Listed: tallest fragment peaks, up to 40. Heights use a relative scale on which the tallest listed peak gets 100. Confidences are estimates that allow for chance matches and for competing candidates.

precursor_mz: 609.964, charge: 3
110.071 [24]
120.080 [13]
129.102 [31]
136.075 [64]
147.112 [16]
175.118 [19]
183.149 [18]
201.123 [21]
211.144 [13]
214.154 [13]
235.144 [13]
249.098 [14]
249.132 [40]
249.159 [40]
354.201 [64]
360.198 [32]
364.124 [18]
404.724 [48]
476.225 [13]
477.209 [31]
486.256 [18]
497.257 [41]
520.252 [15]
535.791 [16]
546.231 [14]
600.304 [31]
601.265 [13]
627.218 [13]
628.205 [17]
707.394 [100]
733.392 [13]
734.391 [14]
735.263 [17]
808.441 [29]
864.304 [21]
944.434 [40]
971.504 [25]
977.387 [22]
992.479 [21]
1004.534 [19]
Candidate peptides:
  QHDLC(+47.98)IVYTPLHGAGR - low
Precursor neutral mass: 1826.870 Da
Annotated peaks:
110.07,H immonium
136.08,Y immonium
175.12,y(1)
183.15,PL-CO internal
211.14,PL internal
249.10,b(2)-NH3
249.13,y(5)^2
354.20,y(7)^2
360.20,y(4)
364.12,b(3)-NH3
404.72,y(8)^2
476.23,b(4)-H2O
477.21,b(4)-NH3
486.26,y(9)^2
497.26,y(5)
535.79,y(10)^2
601.27,b(10)-NH3^2
627.22,b(5)-H2O
628.21,b(5)-NH3
707.39,y(7)
808.44,y(8)
971.50,y(9)

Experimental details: Taxon: Prevotella intermedia ATCC 25611 = DSM 20706. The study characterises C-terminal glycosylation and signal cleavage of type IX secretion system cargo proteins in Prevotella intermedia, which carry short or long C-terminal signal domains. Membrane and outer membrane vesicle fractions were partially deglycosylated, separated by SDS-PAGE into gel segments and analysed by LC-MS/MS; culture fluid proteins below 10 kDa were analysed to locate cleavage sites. Conditions of this sample: strain: ATCC 25611; medium: brain-heart infusion and tryptic soy broth with hemin, vitamin K and cysteine; time: 24 h growth. Protease for the digest: trypsin. The instrument used was Orbitrap Fusion Lumos.